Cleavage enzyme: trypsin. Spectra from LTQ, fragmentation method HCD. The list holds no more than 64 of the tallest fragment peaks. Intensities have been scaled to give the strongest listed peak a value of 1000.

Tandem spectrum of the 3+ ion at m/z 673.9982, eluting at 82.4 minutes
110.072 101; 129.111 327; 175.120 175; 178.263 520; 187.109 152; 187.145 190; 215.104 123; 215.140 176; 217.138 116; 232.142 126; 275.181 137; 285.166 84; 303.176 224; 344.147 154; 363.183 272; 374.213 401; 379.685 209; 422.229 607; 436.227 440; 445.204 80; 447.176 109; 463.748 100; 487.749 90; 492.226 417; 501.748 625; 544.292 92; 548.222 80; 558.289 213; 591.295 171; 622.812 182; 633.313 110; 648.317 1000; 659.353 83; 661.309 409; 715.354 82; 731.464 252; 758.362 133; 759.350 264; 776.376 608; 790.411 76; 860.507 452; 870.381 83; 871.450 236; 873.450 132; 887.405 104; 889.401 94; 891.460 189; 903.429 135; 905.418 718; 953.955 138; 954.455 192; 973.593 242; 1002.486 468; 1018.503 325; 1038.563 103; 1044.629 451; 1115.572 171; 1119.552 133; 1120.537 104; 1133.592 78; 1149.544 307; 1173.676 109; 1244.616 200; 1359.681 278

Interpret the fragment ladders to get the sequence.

The neutral mass calculated from the precursor m/z 673.9982 and charge 3+ is 2018.973 Da.

Stepping through the y ions from the C-terminus, beginning from water plus a proton (19.018):
y1 175.120: +156.102 = R
y2 232.142: +57.022 = G
y3 363.183: +131.041 = M
y4 492.226: +129.043 = E
y5 591.295: +99.069 = V
y6 648.317: +57.022 = G
y7 776.376: +128.059 = Q
y8 905.418: +129.042 = E
y9 1018.503: +113.085 = L/I
y10 1149.544: +131.041 = M
y12 1359.681: +210.137 = a gap that may be L/I + P (this step gives no order)
From the end of the y ladder to the whole peptide (MH+): 660.30 = residues left unassigned

Here is the b series, read from the N-terminus and starting from a proton (1.007):
b2 215.140: +214.133 = a gap that may be L/I + T (this step gives no order)
b(n) 661.309: +446.169 = residues left unassigned
b(n) 758.362: +97.053 = P
b(n) 871.450: +113.088 = L/I
b(n) 1002.486: +131.036 = M
b(n) 1115.572: +113.086 = L/I
b(n) 1244.616: +129.044 = E

What the steps support is {214.133}{446.169}PLMLEQGVEMGR; they leave the rest open. I and L are not distinguished.

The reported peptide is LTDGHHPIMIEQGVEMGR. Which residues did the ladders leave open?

LT accounts for the 214.133 gap (calc. 214.132).
DGHH accounts for the 446.169 gap (calc. 446.166).
Calculated mass 2018.967 Da; observed 2018.973 Da.

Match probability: 99%
Peak labels: y1+ = 175.120, y2+ = 232.142, y3+ = 363.183, y4+ = 492.226, y5+ = 591.295, y6+ = 648.317, y7+ = 776.376, y8+ = 905.418, y9+ = 1018.503, y10+ = 1149.544, y12+ = 1359.681, y16++ = 903.429, y17++ = 953.955, b2+ = 215.140, b6+ = 661.309, b7+ = 758.362, b7++ = 379.685, b8+ = 871.450, b8++ = 436.227, b9+ = 1002.486, b9++ = 501.748, b10+ = 1115.572, b10++ = 558.289, b11+ = 1244.616, b11++ = 622.812, b13++ = 715.354, y7-NH3+ = 759.350, y8-H2O+ = 887.405, a2+ = 187.145, a6+ = 633.313, internal DGHH = 447.176, Imm-H = 110.072, y17++ iso1 = 954.455